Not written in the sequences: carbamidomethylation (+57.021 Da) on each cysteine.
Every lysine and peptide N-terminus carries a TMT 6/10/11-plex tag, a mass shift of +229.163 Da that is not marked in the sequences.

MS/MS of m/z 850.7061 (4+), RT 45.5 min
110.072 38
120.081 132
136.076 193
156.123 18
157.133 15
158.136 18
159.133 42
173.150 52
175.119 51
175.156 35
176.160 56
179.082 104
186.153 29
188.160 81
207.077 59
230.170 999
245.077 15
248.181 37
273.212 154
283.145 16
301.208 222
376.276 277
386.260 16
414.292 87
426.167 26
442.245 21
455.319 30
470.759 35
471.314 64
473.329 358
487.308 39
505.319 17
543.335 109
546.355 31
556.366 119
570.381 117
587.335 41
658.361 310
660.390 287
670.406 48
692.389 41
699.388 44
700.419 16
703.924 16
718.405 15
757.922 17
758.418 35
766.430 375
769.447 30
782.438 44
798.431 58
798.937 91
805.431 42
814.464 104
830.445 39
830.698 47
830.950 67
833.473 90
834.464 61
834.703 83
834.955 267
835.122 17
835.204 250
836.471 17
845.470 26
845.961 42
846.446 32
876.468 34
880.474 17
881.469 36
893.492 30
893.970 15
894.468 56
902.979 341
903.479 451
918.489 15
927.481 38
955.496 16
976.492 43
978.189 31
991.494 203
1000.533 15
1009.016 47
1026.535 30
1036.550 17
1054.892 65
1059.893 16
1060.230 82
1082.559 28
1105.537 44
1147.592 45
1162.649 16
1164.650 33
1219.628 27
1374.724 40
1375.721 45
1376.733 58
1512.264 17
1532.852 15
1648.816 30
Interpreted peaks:
* 376.276 = y1 +K
* 473.329 = y2 +P
* 692.389 = y7^2
* 798.431 = y9^2 +PD
* 301.208 = b1 +A
* 414.292 = b2 +L
* 543.335 = b3 +E
* 658.361 = b4 +D
* 805.431 = b5 +F
* 876.468 = b6 +A
* 991.494 = b7 +D
* 1105.537 = b8 +N
* 845.470 = b11^2 +IKN
* 902.979 = b12^2 +D
* 1009.016 = b14^2 +PD
* 835.122 = b16^3 +KE
* 927.481 = b18^3 +YN
* 976.492 = b19^3 +M(ox)
* 455.319 = y2-H2O
* 556.366 = y3-CH4SO
* 670.406 = y4-CH4SO
* 833.473 = y5-CH4SO
* 660.390 = y7-CH4SO^2
* 766.430 = y9-CH4SO^2
* 893.970 = b12-H2O^2
* 894.468 = b12-NH3^2
* 273.212 = a1
* 834.703 = p-CH4SO^4
* 846.446 = p-NH3^4
* 587.335 = KND internal
* 699.388 = PDKE internal
* 700.419 = DNIK internal
* 120.081 = Imm-F
* 136.076 = Imm-Y
* 230.170 = intact tag
* 798.937 = y9^2 13C
* 834.955 = p-CH4SO^4 13C
* 835.204 = p-CH4SO^4 13C2
* 903.479 = b12^2 13C
Sequence: ALEDFADNIKNDPDKEYNM(ox)PK - firm
Molecular formula: C139[13C]16H243N31[15N]4O47S
Theoretical neutral mass: 3398.7839 Da
Error: +3.3 ppm
Precursor neutral mass: 3398.795 Da
Residues whose order the peaks leave open: I9-N11, P13-D14, K15-E16, Y17-N18

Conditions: The sample was obtained from Mus musculus. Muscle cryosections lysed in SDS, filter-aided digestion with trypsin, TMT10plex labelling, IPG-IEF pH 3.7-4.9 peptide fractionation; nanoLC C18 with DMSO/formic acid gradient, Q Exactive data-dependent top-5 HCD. Sample conditions: strain: C57BL/6 background; material: tibialis anterior muscle; health: mixed: healthy and Duchenne muscular dystrophy models; time: 80 weeks of age; multiplexed genotypes: wild type, mdx, mdx52 (3 mice each); fraction: IEF fraction 34. The protein sample was treated with trypsin for digestion. Spectra were recorded on Q Exactive using HCD fragmentation.